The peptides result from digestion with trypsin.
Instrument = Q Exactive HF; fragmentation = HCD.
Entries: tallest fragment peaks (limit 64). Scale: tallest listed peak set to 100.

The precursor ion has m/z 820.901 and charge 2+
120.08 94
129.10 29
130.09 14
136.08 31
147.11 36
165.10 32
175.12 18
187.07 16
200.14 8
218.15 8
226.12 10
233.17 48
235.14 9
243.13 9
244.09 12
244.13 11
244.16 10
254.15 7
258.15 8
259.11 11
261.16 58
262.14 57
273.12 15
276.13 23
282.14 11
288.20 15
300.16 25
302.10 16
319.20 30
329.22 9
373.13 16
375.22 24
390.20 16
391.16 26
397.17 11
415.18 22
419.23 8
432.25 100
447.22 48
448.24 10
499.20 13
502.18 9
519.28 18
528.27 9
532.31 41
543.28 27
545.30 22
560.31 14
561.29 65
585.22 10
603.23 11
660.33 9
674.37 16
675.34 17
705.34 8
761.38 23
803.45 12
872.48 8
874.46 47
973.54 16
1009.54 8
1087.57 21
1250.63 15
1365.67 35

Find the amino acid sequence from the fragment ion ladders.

The precursor, m/z 820.901 with charge state 2+, has neutral mass 1639.787 Da.

y-ion ladder, read starting at the C-terminus, from H2O plus a proton (19.018):
y1 175.12: +156.10 = R
y2 288.20: +113.08 = L/I
y4 545.30: +257.10 = maybe A + W, or C(+57.02) + P, or E + Q; order not shown
y5 660.33: +115.03 = D
y6 761.38: +101.05 = T
y7 874.46: +113.08 = L/I
y8 973.54: +99.08 = V
y9 1087.57: +114.03 = N
y10 1250.63: +163.06 = Y
y11 1365.67: +115.04 = D
Gap between the last y ion and the whole peptide (MH+): 275.12 = maybe F + Q, or K + M(+15.99); order not shown

b ions, from the N-terminus, starting at a proton (1.007):
b2 276.13: +275.12 = maybe F + Q, or K + M(+15.99); order not shown
b3 391.16: +115.03 = D

Partial sequence: <gap 275.12>DYNVLTD<gap 257.10>LR. L stands for leucine or isoleucine, which have the same mass.

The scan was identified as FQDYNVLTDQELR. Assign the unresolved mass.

FQ accounts for the 275.12 gap (calc. 275.127).
QE accounts for the 257.10 gap (calc. 257.101).
Whole peptide: calculated 1639.784 Da, measured 1639.787.

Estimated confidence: very high, 99%
Peak labels: {"immonium F": 120.08, "immonium Y": 136.08, "y1+": 175.12, "b2-NH3+": 259.11, "b2+": 276.13, "y2+": 288.20, "int DQE": 373.13, "b3+": 391.16, "y4-NH3+": 528.27, "y4+": 545.30, "y5+": 660.33, "y6+": 761.38, "y7+": 874.46, "y8+": 973.54, "y9+": 1087.57, "y10+": 1250.63, "y11+": 1365.67}